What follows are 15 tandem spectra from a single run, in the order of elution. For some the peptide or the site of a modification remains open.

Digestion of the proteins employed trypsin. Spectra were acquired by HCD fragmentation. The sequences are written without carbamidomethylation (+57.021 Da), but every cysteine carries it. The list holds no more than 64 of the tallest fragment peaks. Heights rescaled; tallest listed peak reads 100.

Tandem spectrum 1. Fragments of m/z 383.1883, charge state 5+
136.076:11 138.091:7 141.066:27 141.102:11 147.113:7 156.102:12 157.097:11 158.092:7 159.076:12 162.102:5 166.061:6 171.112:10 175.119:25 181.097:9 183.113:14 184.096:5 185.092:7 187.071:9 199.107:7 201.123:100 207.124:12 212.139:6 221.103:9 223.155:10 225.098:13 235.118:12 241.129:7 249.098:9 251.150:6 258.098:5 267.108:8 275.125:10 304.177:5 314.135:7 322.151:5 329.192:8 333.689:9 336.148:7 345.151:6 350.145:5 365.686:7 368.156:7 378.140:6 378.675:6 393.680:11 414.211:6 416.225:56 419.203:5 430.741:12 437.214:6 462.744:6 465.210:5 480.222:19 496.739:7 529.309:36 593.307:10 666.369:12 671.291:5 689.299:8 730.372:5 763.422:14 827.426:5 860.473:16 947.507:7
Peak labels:
- y1, 175.119
- y2, 322.151
- y4, 480.222
- y5, 593.307
- y6, 730.372
- y6++, 365.686
- y7, 827.426
- y7++, 414.211
- y8++, 462.744
- b2, 187.071
- y1-NH3, 158.092
- y3-CH4SO, 329.192
- y4-CH4SO, 416.225
- y5-CH4SO, 529.309
- y6-CH4SO, 666.369
- y6-CH4SO++, 333.689
- y7-CH4SO, 763.422
- y8-CH4SO, 860.473
- y8-CH4SO++, 430.741
- y9-CH4SO, 947.507
- a2, 159.076
Interpretation: ADLPTEHHSPPHISAM[+15.9949]R
Confidence: 0.99
Lower-ranked matches: none close

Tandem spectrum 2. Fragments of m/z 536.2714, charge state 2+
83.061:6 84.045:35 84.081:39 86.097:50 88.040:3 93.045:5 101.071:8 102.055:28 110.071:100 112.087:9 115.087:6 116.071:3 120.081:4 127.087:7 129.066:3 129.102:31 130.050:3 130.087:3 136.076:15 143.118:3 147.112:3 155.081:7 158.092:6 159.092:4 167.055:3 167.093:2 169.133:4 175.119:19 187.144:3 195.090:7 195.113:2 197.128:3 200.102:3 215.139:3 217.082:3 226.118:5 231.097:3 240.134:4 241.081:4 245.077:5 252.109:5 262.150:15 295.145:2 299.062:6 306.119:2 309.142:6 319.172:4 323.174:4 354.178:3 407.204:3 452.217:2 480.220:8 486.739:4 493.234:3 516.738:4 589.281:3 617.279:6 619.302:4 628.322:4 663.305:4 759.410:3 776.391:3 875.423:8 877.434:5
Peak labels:
- y1, 175.119
- y2, 262.150
- y5, 619.302
- y8, 875.423
- y9++, 486.739
- b2, 197.128
- y1-NH3, 158.092
- a2, 169.133
- imm E-H2O, 84.045
- imm L/I, 86.097
- imm D, 88.040
- imm Q, 101.071
- imm E, 102.055
- imm R-NH3, 112.087
Interpretation: VPGAQLEDSR
Confidence: 0.90
Lower-ranked matches: none close

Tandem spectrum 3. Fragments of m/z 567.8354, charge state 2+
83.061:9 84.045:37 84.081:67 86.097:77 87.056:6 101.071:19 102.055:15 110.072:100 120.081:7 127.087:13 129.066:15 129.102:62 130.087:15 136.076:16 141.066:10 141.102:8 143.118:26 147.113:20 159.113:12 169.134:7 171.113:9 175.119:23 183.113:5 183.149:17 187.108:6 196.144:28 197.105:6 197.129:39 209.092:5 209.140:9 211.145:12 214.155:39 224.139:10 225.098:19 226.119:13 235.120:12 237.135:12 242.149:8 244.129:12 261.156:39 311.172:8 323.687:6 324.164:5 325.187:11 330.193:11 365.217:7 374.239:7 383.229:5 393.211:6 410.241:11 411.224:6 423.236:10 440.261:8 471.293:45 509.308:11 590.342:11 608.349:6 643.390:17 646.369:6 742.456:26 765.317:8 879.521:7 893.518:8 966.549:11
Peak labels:
- y1, 147.113
- y2, 261.156
- y3, 374.239
- y4, 471.293
- y5, 608.349
- y8, 893.518
- b2, 242.149
- y1-H2O, 129.102
- y1-NH3, 130.087
- y2-NH3, 244.129
- b2-H2O, 224.139
- b3-H2O, 311.172
- b4-H2O, 410.241
- b4-NH3, 411.224
- b5-H2O, 509.308
- b6-H2O, 646.369
- b6-H2O++, 323.687
- a1, 101.071
- a2, 214.155
- int. SV-CO, 159.113
- int. PI-CO, 183.149
- int. SV, 187.108
- int. VH-CO, 209.140
- int. PI, 211.145
- int. HP, 235.120
- int. VH, 237.135
- int. PIN, 325.187
- int. SVVH, 423.236
- imm Q-NH3, 84.045
- imm K-NH3, 84.081
- imm L/I, 86.097
- imm N, 87.056
- imm H, 110.072
Interpretation: QLSVVHPINK
Confidence: 0.99
Lower-ranked matches: none close

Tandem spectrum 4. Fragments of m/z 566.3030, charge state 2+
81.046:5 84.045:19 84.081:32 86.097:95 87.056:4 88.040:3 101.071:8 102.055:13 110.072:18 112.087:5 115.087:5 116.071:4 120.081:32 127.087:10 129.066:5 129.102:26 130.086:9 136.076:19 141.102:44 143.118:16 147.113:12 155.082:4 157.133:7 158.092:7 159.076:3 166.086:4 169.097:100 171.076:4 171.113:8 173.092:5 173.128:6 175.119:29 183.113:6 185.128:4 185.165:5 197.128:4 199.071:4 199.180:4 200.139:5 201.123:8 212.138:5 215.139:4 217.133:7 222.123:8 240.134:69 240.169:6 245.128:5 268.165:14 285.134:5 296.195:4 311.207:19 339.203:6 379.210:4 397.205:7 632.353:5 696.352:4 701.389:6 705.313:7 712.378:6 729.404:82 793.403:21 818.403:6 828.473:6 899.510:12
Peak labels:
- y1, 175.119
- y5, 696.352
- y6, 793.403
- y6++, 397.205
- b2, 169.097
- b3, 240.134
- b4, 339.203
- y1-NH3, 158.092
- y5-CH4SO, 632.353
- y6-CH4SO, 729.404
- y7-CH4SO, 828.473
- y8-CH4SO, 899.510
- b3-H2O, 222.123
- a2, 141.102
- a3, 212.138
- a4, 311.207
- int. PAV, 268.165
- imm Q-NH3, 84.045
- imm Q, 101.071
- imm R-NH3, 112.087
- imm F, 120.081
Interpretation: APAVPFM[+15.9949]QVR
Confidence: 0.99
Lower-ranked matches: none close

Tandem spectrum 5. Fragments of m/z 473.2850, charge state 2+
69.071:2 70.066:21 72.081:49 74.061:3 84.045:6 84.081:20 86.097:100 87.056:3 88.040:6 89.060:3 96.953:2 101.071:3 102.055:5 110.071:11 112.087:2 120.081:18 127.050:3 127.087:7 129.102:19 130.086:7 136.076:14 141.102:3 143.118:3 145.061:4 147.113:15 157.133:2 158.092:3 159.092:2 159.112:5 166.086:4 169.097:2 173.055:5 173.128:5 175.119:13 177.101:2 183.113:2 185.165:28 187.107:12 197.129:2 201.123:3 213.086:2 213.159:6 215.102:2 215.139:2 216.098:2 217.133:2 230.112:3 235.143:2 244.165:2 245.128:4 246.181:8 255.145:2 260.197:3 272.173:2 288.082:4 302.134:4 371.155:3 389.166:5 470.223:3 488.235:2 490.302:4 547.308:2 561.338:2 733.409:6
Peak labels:
- y1, 147.113
- y2, 246.181
- y5, 547.308
- y7, 733.409
- b2, 213.159
- y1-H2O, 129.102
- y1-NH3, 130.086
- a2, 185.165
- int. VS-CO, 159.112
- int. VS-H2O, 169.097
- int. VS, 187.107
- int. DV, 215.102
- int. VSD, 302.134
- int. SVSD, 389.166
- imm V, 72.081
- imm K-NH3, 84.081
- imm L/I, 86.097
- imm D, 88.040
Interpretation: LVSVSDVVK
Confidence: 0.90
Lower-ranked matches: none close

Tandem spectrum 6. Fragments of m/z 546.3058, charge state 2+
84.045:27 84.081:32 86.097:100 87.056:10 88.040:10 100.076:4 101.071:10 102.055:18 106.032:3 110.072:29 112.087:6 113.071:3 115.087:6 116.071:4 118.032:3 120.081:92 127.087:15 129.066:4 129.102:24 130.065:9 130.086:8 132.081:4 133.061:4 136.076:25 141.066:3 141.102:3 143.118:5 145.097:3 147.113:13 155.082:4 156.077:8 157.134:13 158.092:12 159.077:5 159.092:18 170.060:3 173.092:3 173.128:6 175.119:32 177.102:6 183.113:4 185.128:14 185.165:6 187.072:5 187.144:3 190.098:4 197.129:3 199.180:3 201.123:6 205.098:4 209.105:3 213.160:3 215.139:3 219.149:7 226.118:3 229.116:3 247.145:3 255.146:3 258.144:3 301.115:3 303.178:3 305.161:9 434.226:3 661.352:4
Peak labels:
- y1, 147.113
- y6, 661.352
- b2, 185.128
- y1-H2O, 129.102
- y1-NH3, 130.086
- y2-NH3, 258.144
- a2, 157.134
- imm Q-NH3, 84.045
- imm K-NH3, 84.081
- imm L/I, 86.097
- imm D, 88.040
- imm Q, 101.071
- imm F, 120.081
Interpretation: LAFVVADTQK
Confidence: 0.85
Lower-ranked matches: none close

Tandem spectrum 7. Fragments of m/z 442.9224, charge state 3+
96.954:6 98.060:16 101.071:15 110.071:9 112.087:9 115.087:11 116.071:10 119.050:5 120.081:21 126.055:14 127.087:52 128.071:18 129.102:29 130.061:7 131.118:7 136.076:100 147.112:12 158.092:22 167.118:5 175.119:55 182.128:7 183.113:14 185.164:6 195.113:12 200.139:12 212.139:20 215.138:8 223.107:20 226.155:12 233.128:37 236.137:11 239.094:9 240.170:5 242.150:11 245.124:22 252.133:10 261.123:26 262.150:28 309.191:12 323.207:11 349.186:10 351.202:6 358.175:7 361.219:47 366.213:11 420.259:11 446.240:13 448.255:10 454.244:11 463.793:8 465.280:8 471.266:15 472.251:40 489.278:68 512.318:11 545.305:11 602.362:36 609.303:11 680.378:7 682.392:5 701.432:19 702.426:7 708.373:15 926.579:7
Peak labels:
- y1, 147.112
- y4, 472.251
- b2, 261.123
- b4, 446.240
- y1-H2O, 129.102
- y3-NH3, 358.175
- y6-NH3, 708.373
- a2, 233.128
- imm R-NH3, 112.087
Interpretation: M[+15.9949]LGKRPRPPMK
Confidence: 0.40
Lower-ranked matches: LSLNPPRTSSVR [0.10]
Different peptides fit this precursor.

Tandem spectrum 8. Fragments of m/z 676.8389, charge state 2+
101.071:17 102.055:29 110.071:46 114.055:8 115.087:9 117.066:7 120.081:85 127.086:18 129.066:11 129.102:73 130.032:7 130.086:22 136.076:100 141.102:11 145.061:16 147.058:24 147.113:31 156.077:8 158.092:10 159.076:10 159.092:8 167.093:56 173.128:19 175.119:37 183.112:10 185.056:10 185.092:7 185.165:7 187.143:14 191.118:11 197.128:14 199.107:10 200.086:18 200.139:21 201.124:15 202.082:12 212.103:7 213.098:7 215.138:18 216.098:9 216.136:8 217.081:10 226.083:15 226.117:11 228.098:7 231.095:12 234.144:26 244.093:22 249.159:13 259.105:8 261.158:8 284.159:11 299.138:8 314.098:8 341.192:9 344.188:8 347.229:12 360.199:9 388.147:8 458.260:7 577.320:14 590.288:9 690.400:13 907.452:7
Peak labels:
- y1, 147.113
- y2, 234.144
- y3, 347.229
- y5, 577.320
- y6, 690.400
- b2, 145.061
- b3, 259.105
- b4, 388.147
- y1-H2O, 129.102
- y1-NH3, 130.086
- y2-H2O, 216.136
- y4-H2O, 458.260
- a2, 117.066
- imm Q, 101.071
- imm E, 102.055
- imm F, 120.081
Interpretation: SGNEQFLTELSK
Confidence: 0.50
Lower-ranked matches: SGNEQFLTEISK [0.50]
I/L variants: identical fragment masses.

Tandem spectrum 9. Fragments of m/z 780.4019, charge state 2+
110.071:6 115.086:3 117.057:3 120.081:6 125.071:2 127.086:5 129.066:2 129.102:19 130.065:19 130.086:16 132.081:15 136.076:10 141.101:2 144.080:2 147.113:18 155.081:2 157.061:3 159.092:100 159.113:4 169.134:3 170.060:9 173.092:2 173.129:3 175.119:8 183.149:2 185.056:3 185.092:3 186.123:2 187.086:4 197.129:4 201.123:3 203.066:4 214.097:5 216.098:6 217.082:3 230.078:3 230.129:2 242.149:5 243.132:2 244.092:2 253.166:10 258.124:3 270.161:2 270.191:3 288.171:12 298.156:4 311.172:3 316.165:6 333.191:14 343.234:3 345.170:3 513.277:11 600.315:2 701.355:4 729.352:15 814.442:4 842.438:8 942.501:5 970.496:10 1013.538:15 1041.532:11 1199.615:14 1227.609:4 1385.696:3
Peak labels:
- y1, 147.113
- y2, 333.191
- b2, 270.191
- b4, 513.277
- b5, 600.315
- b6, 729.352
- b7, 842.438
- b8, 970.496
- b9, 1041.532
- b10, 1227.609
- y1-H2O, 129.102
- y1-NH3, 130.086
- y2-NH3, 316.165
- b2-NH3, 253.166
- a6, 701.355
- a7, 814.442
- a8, 942.501
- a9, 1013.538
- a10, 1199.615
- int. DS-H2O, 185.056
- int. DS, 203.066
- int. QD-CO, 216.098
- int. SE, 217.082
- int. AW-CO, 230.129
- int. LQ, 242.149
- int. EL, 243.132
- int. QD, 244.092
- int. AW, 258.124
- imm W, 159.092
Interpretation: LRQDSELQAWWK
Confidence: 0.99
Lower-ranked matches: none close

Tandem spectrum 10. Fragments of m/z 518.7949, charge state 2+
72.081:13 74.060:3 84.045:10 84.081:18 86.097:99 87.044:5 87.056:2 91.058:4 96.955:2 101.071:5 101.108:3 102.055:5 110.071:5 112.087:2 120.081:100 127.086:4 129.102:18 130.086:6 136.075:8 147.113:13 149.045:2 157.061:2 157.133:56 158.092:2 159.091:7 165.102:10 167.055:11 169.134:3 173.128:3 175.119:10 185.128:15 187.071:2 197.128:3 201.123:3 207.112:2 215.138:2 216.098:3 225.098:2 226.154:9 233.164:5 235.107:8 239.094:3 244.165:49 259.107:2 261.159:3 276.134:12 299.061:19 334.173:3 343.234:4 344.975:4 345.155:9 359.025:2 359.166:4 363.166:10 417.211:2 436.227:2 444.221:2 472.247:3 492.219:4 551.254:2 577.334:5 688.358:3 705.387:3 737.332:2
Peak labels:
- y1, 147.113
- y2, 244.165
- y3, 343.234
- y5, 577.334
- y6, 705.387
- b2, 185.128
- y1-H2O, 129.102
- y1-NH3, 130.086
- y2-H2O, 226.154
- a2, 157.133
- int. VP-CO, 169.134
- int. VP, 197.128
- int. SF-CO, 207.112
- int. QS, 216.098
- int. LF-CO, 233.164
- int. SF, 235.107
- int. LF, 261.159
- int. FQ, 276.134
- int. SFV, 334.173
- int. FQS-H2O, 345.155
- int. FQS, 363.166
- imm V, 72.081
- imm Q-NH3, 84.045
- imm K-NH3, 84.081
- imm L/I, 86.097
- imm Q, 101.071
- imm K, 101.108
- imm F, 120.081
Interpretation: ALFQSFVPK
Confidence: 0.99
Lower-ranked matches: none close

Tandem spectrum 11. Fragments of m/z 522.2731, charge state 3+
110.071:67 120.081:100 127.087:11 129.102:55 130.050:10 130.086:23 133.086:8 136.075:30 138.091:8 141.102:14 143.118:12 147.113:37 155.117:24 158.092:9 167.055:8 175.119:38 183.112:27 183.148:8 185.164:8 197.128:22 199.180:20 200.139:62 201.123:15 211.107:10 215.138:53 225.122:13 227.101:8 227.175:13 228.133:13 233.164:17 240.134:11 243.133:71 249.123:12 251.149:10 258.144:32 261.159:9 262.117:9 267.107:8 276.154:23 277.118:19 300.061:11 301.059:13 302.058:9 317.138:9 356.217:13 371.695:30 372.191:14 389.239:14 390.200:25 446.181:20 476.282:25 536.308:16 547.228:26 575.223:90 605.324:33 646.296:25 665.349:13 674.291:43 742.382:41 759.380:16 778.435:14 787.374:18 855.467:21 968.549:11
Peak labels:
- y1, 147.113
- y2, 276.154
- y3, 389.239
- y4, 536.308
- y5, 665.349
- y6, 778.435
- b2, 317.138
- b3, 446.181
- b4, 575.223
- b5, 674.291
- b6, 787.374
- y1-H2O, 129.102
- y1-NH3, 130.086
- y2-H2O, 258.144
- a4, 547.228
- a5, 646.296
- a6, 759.380
- int. LLE, 356.217
- int. LEF-H2O, 372.191
- int. LEF, 390.200
- imm F, 120.081
Interpretation: RCEEVLLEFIEK
Confidence: 0.99
Lower-ranked matches: none close

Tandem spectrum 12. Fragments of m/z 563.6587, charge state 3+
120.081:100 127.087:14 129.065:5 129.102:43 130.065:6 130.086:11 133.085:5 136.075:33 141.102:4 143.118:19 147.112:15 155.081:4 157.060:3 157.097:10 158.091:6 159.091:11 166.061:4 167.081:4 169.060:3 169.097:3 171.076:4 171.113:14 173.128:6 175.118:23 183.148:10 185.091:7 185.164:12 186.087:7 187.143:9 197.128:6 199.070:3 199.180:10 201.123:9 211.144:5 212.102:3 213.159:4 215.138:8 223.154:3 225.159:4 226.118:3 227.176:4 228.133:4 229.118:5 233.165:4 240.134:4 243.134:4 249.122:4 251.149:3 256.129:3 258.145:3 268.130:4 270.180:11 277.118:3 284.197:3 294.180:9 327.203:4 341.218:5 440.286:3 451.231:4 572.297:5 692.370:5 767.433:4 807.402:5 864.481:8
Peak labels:
- y1, 147.112
- y2, 294.180
- y7, 767.433
- y8, 864.481
- b2, 157.097
- b3, 270.180
- b5, 440.286
- y1-NH3, 130.086
- a2, 129.102
- int. GLG, 228.133
- int. GLI, 284.197
- int. GLIG, 341.218
- imm F, 120.081
Interpretation: VGLIGLGQSPSTTALFK
Confidence: 0.90
Lower-ranked matches: none close

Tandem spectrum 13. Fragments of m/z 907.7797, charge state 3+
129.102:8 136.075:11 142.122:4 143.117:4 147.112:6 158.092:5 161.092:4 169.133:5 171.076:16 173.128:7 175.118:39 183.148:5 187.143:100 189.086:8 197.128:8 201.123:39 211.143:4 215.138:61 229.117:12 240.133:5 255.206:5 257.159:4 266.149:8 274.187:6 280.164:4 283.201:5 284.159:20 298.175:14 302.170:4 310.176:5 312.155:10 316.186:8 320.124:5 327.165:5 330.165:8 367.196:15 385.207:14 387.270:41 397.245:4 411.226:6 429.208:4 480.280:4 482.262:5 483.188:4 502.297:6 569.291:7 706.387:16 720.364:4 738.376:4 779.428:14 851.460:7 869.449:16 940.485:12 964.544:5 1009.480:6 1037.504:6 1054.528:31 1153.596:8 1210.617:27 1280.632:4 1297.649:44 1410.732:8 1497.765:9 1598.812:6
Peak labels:
- y1, 147.112
- y2, 310.176
- y3, 411.226
- y4, 482.262
- y5, 569.291
- y7, 779.428
- y9, 1009.480
- b2, 229.117
- b3, 330.165
- b7, 738.376
- b8, 851.460
- b9, 964.544
- y1-H2O, 129.102
- b3-H2O, 312.155
- b7-H2O, 720.364
- a2, 201.123
- a3, 302.170
- imm Y, 136.075
Interpretation: DITLASHLIGDM[+15.9949]SGATIDDPLSATYK
Confidence: 0.90
Lower-ranked matches: none close
Probably co-isolated: TLTSLSGVNAYGFDLVR, 2+, precursor 906.98. Ions: y1 175.118, b2 215.138, y2 274.187, b3 316.186, y3 387.270, y4 502.297, y6 706.387, y7 869.449, y8 940.485, y9 1054.528, y10 1153.596, y11 1210.617, y12 1297.649, y13 1410.732, y14 1497.765, y15 1598.812

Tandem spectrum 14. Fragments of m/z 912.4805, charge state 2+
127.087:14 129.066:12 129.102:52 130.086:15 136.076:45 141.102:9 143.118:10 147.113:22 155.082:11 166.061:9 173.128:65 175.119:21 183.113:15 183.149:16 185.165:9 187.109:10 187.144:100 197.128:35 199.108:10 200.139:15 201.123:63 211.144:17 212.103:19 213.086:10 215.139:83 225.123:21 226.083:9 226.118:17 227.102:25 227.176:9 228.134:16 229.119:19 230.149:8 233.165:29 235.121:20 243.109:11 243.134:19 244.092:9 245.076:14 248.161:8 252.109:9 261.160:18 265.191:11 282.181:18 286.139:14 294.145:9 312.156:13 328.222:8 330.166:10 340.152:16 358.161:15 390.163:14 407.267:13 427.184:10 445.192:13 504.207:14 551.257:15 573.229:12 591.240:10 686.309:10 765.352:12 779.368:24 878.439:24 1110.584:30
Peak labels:
- y1, 147.113
- y3, 407.267
- y9, 1110.584
- b2, 201.123
- b3, 330.166
- b4, 445.192
- y1-H2O, 129.102
- y1-NH3, 130.086
- b2-H2O, 183.113
- b3-H2O, 312.156
- b4-H2O, 427.184
- a2, 173.128
- int. DLG, 286.139
- int. LED-H2O, 340.152
- int. LED, 358.161
- int. PEY, 390.163
- int. PEYN, 504.207
- int. PEYNS, 591.240
- imm Y, 136.076
Interpretation: SLEDLGVPEYNSIFLK
Confidence: 0.90
Lower-ranked matches: none close

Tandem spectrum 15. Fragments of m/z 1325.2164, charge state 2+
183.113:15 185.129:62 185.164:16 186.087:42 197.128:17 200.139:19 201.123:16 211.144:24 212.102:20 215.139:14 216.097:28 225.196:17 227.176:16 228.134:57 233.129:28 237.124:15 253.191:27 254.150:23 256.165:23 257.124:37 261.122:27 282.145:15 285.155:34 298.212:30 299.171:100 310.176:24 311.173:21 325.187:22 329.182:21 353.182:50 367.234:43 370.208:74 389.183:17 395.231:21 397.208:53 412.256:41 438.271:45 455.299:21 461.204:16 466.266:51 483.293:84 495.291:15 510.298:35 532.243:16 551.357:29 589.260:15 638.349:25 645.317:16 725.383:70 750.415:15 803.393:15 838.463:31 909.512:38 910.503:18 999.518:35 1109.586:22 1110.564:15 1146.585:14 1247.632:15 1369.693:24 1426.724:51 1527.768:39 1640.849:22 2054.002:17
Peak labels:
- y2, 310.176
- y3, 397.208
- y4, 510.298
- y5, 638.349
- y6, 725.383
- y7, 838.463
- y8, 909.512
- y10, 1109.586
- y12, 1369.693
- y13, 1426.724
- y14, 1527.768
- y15, 1640.849
- b2, 185.129
- b3, 298.212
- b4, 412.256
- b5, 483.293
- b4-NH3, 395.231
- b5-NH3, 466.266
- b8-NH3, 750.415
- a5, 455.299
- int. IGN, 285.155
- int. LNA, 299.171
- int. LSQ-H2O, 311.173
- int. LSQ, 329.182
- int. GPYA, 389.183
- int. PYAE, 461.204
- int. PYAEA, 532.243
Interpretation: ALLNAIGNLELTGPYAEALSQLSYK
Confidence: 0.99
Lower-ranked matches: none close